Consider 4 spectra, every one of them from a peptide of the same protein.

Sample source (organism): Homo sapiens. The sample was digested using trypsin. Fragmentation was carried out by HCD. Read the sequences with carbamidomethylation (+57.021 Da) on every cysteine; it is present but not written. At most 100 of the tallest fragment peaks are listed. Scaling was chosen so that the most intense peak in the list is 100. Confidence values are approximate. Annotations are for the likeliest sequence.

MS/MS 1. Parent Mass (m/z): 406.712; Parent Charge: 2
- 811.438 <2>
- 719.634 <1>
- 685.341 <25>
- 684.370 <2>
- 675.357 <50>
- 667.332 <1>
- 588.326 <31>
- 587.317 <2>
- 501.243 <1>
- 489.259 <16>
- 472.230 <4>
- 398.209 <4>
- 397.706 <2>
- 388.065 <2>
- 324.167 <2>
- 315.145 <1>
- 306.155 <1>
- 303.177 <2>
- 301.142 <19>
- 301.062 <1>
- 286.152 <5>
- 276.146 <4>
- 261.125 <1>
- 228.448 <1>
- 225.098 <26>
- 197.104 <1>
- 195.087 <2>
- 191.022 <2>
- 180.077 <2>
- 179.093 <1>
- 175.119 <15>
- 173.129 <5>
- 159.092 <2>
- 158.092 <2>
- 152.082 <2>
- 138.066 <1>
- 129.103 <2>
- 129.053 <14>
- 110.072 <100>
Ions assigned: 175.119 is y1+, 303.177 is y2+, 489.259 is y3+, 588.326 is y4+, 675.357 is y5+, 225.098 is b2+, 324.167 is b3+, 158.092 is y1-NH3+, 286.152 is y2-NH3+, 472.230 is y3-NH3+, 306.155 is b3-H2O+, 197.104 is a2+, 397.706 is precursor-H2O++, 315.145 is internal WQ, 501.243 is internal SVWQ, 110.072 is Imm-H, 159.092 is Imm-W
Candidate peptides:
* HSVWQR: 0.99

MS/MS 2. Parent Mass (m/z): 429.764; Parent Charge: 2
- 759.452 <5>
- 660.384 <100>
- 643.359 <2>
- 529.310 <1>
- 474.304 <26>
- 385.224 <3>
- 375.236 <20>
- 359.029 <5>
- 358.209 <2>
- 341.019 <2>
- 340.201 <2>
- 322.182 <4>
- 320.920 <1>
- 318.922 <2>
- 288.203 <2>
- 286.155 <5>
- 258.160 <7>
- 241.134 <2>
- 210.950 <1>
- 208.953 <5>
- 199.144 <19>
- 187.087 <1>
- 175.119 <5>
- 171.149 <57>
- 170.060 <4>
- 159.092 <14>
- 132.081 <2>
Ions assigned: 175.119 is y1+, 288.203 is y2+, 375.236 is y3+, 474.304 is y4+, 660.384 is y5+, 759.452 is y6+, 199.144 is b2+, 385.224 is b3+, 358.209 is y3-NH3+, 643.359 is y5-NH3+, 322.182 is y5-NH3++, 171.149 is a2+, 258.160 is internal VW-CO, 286.155 is internal VW, 159.092 is Imm-W
Candidate peptides:
* VVWVSLR: 0.99

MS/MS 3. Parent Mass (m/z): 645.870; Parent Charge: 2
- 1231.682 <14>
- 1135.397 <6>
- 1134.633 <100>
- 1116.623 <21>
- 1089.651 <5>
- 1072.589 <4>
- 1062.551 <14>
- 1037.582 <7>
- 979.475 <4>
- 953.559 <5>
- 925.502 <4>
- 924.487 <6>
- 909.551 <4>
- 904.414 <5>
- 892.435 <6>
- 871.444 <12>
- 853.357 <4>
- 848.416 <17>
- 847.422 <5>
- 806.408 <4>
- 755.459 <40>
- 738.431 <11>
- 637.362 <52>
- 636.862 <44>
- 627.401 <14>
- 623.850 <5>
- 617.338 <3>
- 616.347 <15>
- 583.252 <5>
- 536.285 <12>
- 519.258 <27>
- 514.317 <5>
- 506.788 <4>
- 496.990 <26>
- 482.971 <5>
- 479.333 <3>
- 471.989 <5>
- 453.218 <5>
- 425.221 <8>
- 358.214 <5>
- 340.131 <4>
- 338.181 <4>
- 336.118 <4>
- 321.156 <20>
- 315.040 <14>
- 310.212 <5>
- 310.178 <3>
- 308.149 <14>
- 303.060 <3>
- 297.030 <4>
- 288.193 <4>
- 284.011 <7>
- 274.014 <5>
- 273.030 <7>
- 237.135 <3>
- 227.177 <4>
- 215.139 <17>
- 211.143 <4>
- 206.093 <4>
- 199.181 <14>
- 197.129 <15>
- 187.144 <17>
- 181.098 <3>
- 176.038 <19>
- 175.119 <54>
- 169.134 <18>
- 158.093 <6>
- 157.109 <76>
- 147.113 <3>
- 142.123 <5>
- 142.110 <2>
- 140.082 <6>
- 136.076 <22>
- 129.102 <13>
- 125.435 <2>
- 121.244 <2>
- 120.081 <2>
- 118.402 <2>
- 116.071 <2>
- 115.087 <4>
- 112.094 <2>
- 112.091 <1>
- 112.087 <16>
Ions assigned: 175.119 is y1+, 338.181 is y2+, 536.285 is y4+, 924.487 is y7+, 1037.582 is y8+, 1134.633 is y9+, 514.317 is b4+, 627.401 is b5+, 755.459 is b6+, 953.559 is b8+, 1116.623 is b9+, 157.109 is y1-H2O+, 158.093 is y1-NH3+, 321.156 is y2-NH3+, 519.258 is y4-NH3+, 237.135 is b2-NH3+, 738.431 is b6-NH3+, 636.862 is precursor-H2O++, 637.362 is precursor-NH3++, 211.143 is internal PL, 358.214 is internal PLF, 112.087 is Imm-R-NH3, 120.081 is Imm-F, 136.076 is Imm-Y
Candidate peptides:
* RPLFLQPTYR: 0.99

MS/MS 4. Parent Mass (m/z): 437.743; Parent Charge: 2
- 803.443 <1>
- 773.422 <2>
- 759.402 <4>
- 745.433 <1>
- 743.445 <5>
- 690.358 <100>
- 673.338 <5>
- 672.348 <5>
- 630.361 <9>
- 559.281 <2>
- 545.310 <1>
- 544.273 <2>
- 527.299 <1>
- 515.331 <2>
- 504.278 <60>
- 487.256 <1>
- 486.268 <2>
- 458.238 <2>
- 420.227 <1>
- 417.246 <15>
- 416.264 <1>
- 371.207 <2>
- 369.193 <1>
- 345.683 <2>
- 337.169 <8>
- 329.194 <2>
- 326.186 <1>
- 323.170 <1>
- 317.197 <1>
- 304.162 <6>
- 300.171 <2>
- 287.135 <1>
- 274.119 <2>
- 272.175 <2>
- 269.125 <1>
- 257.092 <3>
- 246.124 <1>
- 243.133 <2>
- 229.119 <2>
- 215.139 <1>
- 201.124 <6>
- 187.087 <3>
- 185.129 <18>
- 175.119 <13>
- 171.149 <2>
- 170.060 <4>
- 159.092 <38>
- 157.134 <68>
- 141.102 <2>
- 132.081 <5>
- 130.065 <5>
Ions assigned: 175.119 is y1+, 304.162 is y2+, 417.246 is y3+, 504.278 is y4+, 690.358 is y5+, 345.683 is y5++, 803.443 is y6+, 185.129 is b2+, 371.207 is b3+, 458.238 is b4+, 287.135 is y2-NH3+, 486.268 is y4-H2O+, 487.256 is y4-NH3+, 672.348 is y5-H2O+, 337.169 is y5-NH3++, 157.134 is a2+, 201.124 is internal SL, 215.139 is internal LE-CO, 243.133 is internal LE, 246.124 is internal WS-CO, 272.175 is internal LW-CO, 274.119 is internal WS, 300.171 is internal LW, 159.092 is Imm-W
Candidate peptides:
* ALWSLER: 0.99

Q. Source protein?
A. Paladin (PALD1, Q9ULE6).

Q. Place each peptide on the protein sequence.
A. RPLFLQPTYR (256-265), HSVWQR (415-420), ALWSLER (421-427), VVWVSLR (542-548).

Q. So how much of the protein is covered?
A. 4% coverage, from 30 of 856 residues.